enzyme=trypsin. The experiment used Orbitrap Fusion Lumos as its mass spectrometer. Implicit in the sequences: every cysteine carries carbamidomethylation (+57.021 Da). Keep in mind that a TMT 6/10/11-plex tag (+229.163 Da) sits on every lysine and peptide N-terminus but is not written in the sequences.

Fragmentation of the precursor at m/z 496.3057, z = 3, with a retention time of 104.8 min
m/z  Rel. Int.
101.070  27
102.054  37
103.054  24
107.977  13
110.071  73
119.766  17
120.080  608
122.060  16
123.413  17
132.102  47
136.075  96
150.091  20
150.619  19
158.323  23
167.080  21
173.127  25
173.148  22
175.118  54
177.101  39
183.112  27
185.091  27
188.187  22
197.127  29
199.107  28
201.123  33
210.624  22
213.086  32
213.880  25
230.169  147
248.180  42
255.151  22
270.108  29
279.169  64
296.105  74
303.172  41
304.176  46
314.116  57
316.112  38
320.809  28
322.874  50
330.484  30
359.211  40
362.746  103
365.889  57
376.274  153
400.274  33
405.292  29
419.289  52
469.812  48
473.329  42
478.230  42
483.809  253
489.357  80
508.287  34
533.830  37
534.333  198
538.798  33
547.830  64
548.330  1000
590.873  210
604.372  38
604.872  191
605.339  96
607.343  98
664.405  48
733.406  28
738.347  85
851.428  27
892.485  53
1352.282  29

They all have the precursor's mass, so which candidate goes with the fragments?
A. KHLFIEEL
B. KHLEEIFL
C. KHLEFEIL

Answer: B (KHLEEIFL). Matching b and y ions: 3 for A, 7 for B and 4 for C.

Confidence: 98%
Annotation:
mz,ion
102.05,imm E
110.07,imm H
120.08,imm F
132.10,y1
230.17,cleaved tag
279.17,y2
362.75,b2 2+
419.29,b3 2+
483.81,b4 2+
548.33,b5 2+
604.87,b6 2+